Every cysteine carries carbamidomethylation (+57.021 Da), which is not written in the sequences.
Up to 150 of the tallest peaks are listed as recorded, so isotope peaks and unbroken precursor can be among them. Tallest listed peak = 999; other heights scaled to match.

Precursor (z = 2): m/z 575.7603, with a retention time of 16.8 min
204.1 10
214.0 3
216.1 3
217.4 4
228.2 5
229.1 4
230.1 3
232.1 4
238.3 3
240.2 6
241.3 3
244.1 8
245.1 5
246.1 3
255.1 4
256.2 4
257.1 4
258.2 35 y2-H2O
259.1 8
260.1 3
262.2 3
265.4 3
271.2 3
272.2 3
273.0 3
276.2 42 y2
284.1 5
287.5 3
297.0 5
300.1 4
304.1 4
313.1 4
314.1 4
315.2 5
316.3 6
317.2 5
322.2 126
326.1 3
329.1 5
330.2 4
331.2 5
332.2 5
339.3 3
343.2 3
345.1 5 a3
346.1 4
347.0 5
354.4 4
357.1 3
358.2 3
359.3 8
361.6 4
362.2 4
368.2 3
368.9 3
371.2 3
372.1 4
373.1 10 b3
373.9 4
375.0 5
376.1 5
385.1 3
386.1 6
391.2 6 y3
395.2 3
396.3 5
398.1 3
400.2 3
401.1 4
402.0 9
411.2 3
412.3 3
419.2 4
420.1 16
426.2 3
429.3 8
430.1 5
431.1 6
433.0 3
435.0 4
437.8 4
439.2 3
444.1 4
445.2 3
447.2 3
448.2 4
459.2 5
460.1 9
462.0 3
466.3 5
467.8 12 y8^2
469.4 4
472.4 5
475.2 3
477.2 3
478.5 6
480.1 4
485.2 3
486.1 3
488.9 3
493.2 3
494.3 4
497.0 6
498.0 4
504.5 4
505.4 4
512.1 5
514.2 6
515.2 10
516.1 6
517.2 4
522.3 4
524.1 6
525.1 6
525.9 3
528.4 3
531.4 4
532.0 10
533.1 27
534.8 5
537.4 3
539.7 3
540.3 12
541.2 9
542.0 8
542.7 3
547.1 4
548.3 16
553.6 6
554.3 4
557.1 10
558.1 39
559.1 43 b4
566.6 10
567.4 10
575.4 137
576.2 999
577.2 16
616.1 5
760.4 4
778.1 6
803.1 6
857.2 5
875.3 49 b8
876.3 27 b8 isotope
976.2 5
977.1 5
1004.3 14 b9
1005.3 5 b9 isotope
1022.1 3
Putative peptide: TDRWGGSDEK
Posterior probability: 99%
Molecular formula: C47H71N15O19 | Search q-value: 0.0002 | Source protein: Probable NADH-dependent flavin oxidoreductase YqiG (yqiG, P54524) | Residues: 188-197 | Organism: Bacillus subtilis | Observed mass: 1149.506 Da | Residues whose order the peaks leave open: T1-D2, G5-S7

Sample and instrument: Organism: Bacillus subtilis subsp. subtilis NCIB 3610 = ATCC 6051 = DSM 10. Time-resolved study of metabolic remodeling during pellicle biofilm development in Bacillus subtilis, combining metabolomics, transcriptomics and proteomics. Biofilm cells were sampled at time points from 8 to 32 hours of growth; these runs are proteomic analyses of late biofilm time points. Digestion of the proteins employed trypsin. The fragmentation method was HCD. Expect fragment mass errors of up to 0.5 m/z.